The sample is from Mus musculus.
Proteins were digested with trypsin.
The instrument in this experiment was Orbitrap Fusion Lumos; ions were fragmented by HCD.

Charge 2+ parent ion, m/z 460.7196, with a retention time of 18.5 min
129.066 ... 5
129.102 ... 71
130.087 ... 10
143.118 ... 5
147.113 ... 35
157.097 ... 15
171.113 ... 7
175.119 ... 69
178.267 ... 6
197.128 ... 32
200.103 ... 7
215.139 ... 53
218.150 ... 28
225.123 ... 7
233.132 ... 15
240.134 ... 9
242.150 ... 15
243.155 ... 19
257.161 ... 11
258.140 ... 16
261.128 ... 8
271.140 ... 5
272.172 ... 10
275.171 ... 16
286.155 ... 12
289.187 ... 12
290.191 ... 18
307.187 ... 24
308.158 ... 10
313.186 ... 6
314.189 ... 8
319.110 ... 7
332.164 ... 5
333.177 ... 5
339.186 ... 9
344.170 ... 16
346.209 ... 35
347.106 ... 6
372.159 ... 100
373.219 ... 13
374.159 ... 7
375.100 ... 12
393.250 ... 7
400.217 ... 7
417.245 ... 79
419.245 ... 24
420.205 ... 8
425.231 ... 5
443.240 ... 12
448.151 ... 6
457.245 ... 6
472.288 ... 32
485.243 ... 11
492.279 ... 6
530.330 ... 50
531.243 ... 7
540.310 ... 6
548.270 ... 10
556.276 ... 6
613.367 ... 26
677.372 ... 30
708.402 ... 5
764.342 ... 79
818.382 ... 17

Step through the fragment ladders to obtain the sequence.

The precursor is at m/z 460.7196, its charge is 2+, and its neutral mass is 919.425 Da.

Here is the y series, read from the C-terminus and starting from water plus a proton (19.018):
y1 147.113: +128.095 = K
y2 218.150: +71.037 = A
y3 333.177: +115.027 = D
y4 420.205: +87.028 = S
y5 548.270: +128.065 = Q
y7 764.342: +216.072 = possibly D + T, or E + S (order not shown)
MH+ - last y ion: 156.09 = possibly R, or G + V (order not shown)

So far the sequence reads <gap 156.09><gap 216.072>QSDAK, with masses in place of the unread parts.

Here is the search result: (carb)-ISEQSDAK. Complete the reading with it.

156.09: (carb)-I, 156.090 by calculation
216.072: SE, 216.075 by calculation
Peptide mass: 919.425 Da (calculated).

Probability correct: 90%
Fragment ions:
m/z 129.102: a1
m/z 130.087: y1-NH3
m/z 147.113: y1
m/z 157.097: b1
m/z 218.150: y2
m/z 333.177: y3
m/z 374.159: y7-NH3++
m/z 420.205: y4
m/z 531.243: y5-NH3
m/z 548.270: y5
m/z 764.342: y7